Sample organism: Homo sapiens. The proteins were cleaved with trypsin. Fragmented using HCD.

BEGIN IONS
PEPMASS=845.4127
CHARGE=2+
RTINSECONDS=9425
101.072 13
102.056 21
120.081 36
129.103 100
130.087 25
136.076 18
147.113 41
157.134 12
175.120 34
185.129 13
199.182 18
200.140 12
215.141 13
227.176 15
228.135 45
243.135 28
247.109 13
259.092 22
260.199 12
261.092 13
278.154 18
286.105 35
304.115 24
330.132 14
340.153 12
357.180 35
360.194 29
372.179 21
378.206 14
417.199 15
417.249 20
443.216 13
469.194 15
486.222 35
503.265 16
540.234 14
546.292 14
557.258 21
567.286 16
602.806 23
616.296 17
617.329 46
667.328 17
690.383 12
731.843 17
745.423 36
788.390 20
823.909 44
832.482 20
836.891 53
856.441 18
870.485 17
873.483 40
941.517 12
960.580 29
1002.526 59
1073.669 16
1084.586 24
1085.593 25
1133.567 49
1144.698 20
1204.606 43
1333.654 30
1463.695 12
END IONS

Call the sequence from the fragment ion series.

The uncharged mass of the precursor at m/z 845.4127 (2+) is 1688.811 Da.

Reading from the C-terminal end, the y series starts at water plus a proton (19.018):
y1 175.120: +156.102 = R
y3 417.249: +242.129 = a gap that may be E + L/I, or K + N (this step gives no order)
y4 546.292: +129.043 = E
y5 617.329: +71.037 = A
y6 745.423: +128.094 = K
y7 873.483: +128.060 = Q
y8 1002.526: +129.043 = E
y9 1133.567: +131.041 = M
y10 1204.606: +71.039 = A
y11 1333.654: +129.048 = E
Between the last y ion and the whole peptide (MH+): 356.16 = an unresolved gap

b series from the N-terminal end, starting value H+ (1.007):
b2 228.135: +227.128 = a gap that may be A + R, or L/I + N, or Q + V (this step gives no order)
b3 357.180: +129.045 = E
b4 486.222: +129.042 = E
b5 557.258: +71.036 = A

Putting the steps together: {227.128}EEAMEQKAE{242.129}R. This is not a full sequence.

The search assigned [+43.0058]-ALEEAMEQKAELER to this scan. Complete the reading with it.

[+43.0058]-AL weighs 227.127, for the gap of 227.128.
LE weighs 242.127, for the gap of 242.129.
Total: 1688.804 Da calculated, 1688.811 Da from the precursor.

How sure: secure, 99%
Annotated peaks:
  101.072 immonium Q
  102.056 immonium E
  175.120 y1
  200.140 a2
  215.141 int. LE-CO
  228.135 b2
  243.135 int. LE
  259.092 int. EE
  261.092 int. ME
  330.132 int. EEA
  357.180 b3
  372.179 int. LEE
  417.249 y3
  443.216 int. LEEA
  486.222 b4
  546.292 y4
  557.258 b5
  567.286 y9 2+
  602.806 y10 2+
  617.329 y5
  667.328 y11 2+
  731.843 y12 2+
  745.423 y6
  788.390 y13 2+
  873.483 y7
  1002.526 y8
  1133.567 y9
  1204.606 y10
  1333.654 y11